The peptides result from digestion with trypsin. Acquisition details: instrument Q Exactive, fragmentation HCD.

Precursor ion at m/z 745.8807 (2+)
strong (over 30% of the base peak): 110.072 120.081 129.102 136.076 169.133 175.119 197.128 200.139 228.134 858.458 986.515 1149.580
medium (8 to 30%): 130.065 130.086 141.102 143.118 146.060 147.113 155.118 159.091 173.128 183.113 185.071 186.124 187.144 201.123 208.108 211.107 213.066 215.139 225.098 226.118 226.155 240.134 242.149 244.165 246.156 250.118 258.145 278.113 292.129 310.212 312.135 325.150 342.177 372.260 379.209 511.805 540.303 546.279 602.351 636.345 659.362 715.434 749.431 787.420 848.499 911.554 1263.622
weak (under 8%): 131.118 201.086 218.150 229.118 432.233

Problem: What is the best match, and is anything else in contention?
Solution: NLNYQAQLNWAR - 99%

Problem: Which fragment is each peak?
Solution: {"175.119": "y1", "246.156": "y2", "432.233": "y3", "546.279": "y4", "659.362": "y5", "787.420": "y6", "858.458": "y7", "986.515": "y8", "1149.580": "y9", "1263.622": "y10", "228.134": "b2", "342.177": "b3", "211.107": "b2-NH3", "325.150": "b3-NH3", "200.139": "a2", "242.149": "internal QL", "250.118": "internal NY-CO", "278.113": "internal NY", "292.129": "internal YQ", "136.076": "immonium Y", "159.091": "immonium W"}

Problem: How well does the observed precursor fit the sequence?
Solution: The theoretical m/z is 745.8786, which gives an error of +2.8 ppm.

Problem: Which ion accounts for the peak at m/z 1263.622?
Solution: m/z 1263.622 is due to y10, that is, the last 10 residues (NYQAQLNWAR), charge 1+.